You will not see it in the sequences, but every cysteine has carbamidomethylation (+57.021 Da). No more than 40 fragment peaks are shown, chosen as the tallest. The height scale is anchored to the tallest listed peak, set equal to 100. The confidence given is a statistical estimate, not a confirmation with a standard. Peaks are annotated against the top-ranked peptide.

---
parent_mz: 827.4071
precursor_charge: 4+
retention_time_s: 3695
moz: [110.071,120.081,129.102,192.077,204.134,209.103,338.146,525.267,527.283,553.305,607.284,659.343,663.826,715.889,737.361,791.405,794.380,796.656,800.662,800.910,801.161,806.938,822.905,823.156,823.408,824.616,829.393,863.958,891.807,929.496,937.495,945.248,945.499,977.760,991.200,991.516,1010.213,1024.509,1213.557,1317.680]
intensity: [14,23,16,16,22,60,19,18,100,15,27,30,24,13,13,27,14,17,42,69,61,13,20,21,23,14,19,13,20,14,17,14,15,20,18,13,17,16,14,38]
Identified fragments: none
Possible peptides: no reliable match

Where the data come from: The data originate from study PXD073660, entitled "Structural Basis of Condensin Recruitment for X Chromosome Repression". Derived from Caenorhabditis elegans. Recorded for this sample: treatment: BS3 cross-linking; dose: 0.5 mM BS3; extract: in-gel trypsin digest of cross-linked bands. Proteolysis: trypsin. Spectrometer: Orbitrap Ascend.